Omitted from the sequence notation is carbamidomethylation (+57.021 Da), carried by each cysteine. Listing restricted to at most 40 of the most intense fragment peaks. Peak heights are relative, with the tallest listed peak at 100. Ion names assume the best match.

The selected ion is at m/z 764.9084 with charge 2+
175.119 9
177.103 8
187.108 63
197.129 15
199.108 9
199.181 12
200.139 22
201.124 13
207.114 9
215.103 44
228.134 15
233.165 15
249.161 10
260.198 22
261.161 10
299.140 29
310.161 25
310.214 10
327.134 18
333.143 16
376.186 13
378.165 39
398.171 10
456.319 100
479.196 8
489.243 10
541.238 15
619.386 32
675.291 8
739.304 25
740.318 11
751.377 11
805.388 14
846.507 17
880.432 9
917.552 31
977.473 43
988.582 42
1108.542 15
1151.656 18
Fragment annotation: 456.319 (y(4)); 187.108 (a(2)); 215.103 (b(2)); 988.582 (y(9)); 378.165 (b(3)); 619.386 (y(5)); 917.552 (y(8)); 299.140 (int(YY-CO)); 200.139 (int(NI-CO)); 260.198 (y(2)); 1151.656 (y(10)); 327.134 (int(YY)); 846.507 (y(7)); 197.129 (int(PV)); 541.238 (b(4)); 228.134 (int(NI)); 310.214 (int(PVL)); 398.171 (int(YYA))
Best match: DVYYAANIYPVLK (confidence 0.99)
Molecular formula: C74H109N15O20; Theoretical neutral mass: 1527.7973 Da; Share of listed intensity explained: 64%; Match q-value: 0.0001; Observed mass: 1527.802 Da; Order not fixed by the main ion series: D1-V2, N7-I8, P10-V11, L12-K13

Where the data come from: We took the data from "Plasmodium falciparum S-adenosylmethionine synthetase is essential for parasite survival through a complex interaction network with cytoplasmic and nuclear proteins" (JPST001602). Experimental condition: organism: Plasmodium falciparum; strain: NF54; extract: streptavidin pull-down of biotinylated proteins; method: nanoLC-MS/MS Orbitrap Exploris 480 DDA positive mode. The peptides result from digestion with trypsin. For these spectra the fragmentation method was HCD.